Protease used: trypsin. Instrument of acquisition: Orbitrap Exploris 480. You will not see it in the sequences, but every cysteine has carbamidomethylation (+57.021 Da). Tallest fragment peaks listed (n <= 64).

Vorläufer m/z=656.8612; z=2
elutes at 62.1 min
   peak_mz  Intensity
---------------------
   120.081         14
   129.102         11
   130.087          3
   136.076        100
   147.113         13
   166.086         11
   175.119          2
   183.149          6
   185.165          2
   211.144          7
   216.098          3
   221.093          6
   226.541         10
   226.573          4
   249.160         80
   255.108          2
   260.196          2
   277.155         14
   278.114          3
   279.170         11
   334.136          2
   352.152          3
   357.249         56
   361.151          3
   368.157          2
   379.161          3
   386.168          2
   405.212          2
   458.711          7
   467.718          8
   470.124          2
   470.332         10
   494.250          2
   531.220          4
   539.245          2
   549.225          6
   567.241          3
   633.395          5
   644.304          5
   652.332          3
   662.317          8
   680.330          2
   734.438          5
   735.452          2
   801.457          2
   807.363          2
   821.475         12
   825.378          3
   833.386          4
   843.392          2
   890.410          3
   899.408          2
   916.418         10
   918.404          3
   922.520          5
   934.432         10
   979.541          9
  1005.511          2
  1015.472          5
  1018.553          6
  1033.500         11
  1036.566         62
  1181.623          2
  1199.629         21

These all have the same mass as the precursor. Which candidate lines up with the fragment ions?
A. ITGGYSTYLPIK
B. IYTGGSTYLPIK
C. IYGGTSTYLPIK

The answer is C. Totals of matched b and y ions: 10 for A, 12 for B and 14 for C.

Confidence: 0.99
Annotation:
147.113  y1+
260.196  y2+
357.249  y3+
470.332  y4+
633.395  y5+
734.438  y6+
821.475  y7+
922.520  y8+
979.541  y9+
1036.566  y10+
1199.629  y11+
277.155  b2+
680.330  b7+
843.392  b8+
129.102  y1-H2O+
130.087  y1-NH3+
1018.553  y10-H2O+
1181.623  y11-H2O+
662.317  b7-H2O+
825.378  b8-H2O+
249.160  a2+
652.332  a7+
183.149  internal LP-CO
211.144  internal LP
216.098  internal GGT
221.093  internal YG
278.114  internal YGG
352.152  internal STY
379.161  internal YGGT
136.076  immonium Y